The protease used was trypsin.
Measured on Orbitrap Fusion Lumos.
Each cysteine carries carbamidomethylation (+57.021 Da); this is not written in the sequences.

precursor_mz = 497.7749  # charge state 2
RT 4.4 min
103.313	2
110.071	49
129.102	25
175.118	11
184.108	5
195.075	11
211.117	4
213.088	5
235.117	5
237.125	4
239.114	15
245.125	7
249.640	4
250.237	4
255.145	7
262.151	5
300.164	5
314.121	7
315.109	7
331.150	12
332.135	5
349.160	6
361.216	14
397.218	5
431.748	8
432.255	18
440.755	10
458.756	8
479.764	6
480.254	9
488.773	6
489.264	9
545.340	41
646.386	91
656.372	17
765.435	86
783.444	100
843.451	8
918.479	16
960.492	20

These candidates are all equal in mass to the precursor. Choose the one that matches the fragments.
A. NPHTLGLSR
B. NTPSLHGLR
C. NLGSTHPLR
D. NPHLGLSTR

A = NPHTLGLSR. Totals of matched b and y ions: 8 for A, 2 for B, 2 for C and 5 for D.

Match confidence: 0.99
Ion assignments:
783.44,y7
646.39,y6
765.44,y7-H2O
110.07,imm(H)
545.34,y5
432.26,y4
239.11,internal HT
331.15,b3-H2O
175.12,y1
195.08,b2-NH3
440.76,y8^2
489.26,p-NH3^2
431.75,y8-H2O^2
245.13,y2-NH3
488.77,p-H2O^2
349.16,b3
262.15,y2
235.12,internal PH
184.11,a2
332.14,b3-NH3
211.12,internal HT-CO